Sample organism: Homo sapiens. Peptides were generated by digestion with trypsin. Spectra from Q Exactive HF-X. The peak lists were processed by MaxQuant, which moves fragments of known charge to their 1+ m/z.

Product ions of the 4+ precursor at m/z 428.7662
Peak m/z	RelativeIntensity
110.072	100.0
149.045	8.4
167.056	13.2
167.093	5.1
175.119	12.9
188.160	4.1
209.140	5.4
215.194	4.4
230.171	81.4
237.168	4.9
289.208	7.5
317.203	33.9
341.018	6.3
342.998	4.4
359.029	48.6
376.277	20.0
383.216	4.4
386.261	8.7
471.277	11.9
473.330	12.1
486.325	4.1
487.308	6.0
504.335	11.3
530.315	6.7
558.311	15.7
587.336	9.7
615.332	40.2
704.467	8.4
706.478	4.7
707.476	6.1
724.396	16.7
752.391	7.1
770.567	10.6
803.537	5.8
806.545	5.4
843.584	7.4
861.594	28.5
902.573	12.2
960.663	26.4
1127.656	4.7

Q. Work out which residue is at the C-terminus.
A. It is lysine (K).

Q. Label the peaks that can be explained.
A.
y1 +K(+229.16) 376.277
y2 +Q 504.335
y3 +K(+229.16) 861.594
y4 +V 960.663
b1 +(+229.16)-S 317.203
b3 +PG 471.277
b4 +S 558.311
b5 +G 615.332
b6 +H 752.391
y2-H2O 486.325
y2-NH3 487.308
y3-H2O 843.584
a1 289.208
a2 386.261
a4 530.315
a5 587.336
a6 724.396
H immonium 110.072
cleaved tag 230.171

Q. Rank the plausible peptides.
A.
- (+229.16)-SPGSGHVK(+229.16)QK(+229.16): firm

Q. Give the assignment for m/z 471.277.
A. The annotation at m/z 471.277 is b3, which stands for the first 3 residues (SPG), charge 1+.

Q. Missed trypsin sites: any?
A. 1 (after K8).